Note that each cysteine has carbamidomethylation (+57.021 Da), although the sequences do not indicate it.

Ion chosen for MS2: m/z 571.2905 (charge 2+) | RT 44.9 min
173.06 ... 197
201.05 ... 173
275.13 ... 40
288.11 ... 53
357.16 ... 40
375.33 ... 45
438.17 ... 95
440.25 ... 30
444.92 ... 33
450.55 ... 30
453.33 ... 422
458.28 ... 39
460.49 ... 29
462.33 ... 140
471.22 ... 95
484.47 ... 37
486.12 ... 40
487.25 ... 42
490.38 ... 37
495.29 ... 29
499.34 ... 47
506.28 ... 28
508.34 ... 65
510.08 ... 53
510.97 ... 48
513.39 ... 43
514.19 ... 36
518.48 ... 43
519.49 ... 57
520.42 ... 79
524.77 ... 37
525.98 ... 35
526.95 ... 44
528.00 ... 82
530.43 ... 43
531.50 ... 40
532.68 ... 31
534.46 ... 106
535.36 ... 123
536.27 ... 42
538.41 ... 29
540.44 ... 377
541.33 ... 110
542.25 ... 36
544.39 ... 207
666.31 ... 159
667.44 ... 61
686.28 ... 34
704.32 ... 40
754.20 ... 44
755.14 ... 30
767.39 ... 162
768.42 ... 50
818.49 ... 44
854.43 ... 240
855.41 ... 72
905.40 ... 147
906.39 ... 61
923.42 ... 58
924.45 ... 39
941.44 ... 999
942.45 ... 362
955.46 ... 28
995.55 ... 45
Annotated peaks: y2+ +QK 275.13, y3+ +Y 438.17, y5+ +DL 666.31, y6+ +T 767.39, y7+ +S 854.43, y8+ +S 941.44, y8++ 471.22, y9++ +L 528.00, b2+ +SL 201.05, b3+ +S 288.11, b7+ 704.32, b9+ +YQ 995.55, y8-H2O+ 923.42, y8-H2O++ 462.33, b4-H2O+ 357.16, b5-H2O+ 458.28, b7-H2O+ 686.28, a2+ 173.06, y5+ M+1 667.44, y6+ M+1 768.42, y7+ M+1 855.41, y8+ M+1 942.45
Putative peptide: SLSSTDLYQK
Probability correct: 99%
Mods: none | Molecular formula: C49H80N12O19 | Cleavages seen: 8 of 9 | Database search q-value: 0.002 | Protein: Glucose-6-phosphate isomerase (pgi, Q600A8) | Measured neutral mass: 1140.566 Da | Peptide ends: one end was not made by the enzyme | Order not fixed by the main ion series: D6-L7

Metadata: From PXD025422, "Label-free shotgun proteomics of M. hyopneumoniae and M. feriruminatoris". Organisms in this study: Mesomycoplasma hyopneumoniae 232 and Mycoplasma feriruminatoris. Sample conditions: strain: 232; material: cells; medium: Hayflick medium without glucose with 0.5% sodium pyruvate; time: 48 h growth. The proteins had been digested by trypsin. Fragmentation: CID; instrument: LTQ Orbitrap Velos. MS2 resolution: low (0.5 m/z tolerance).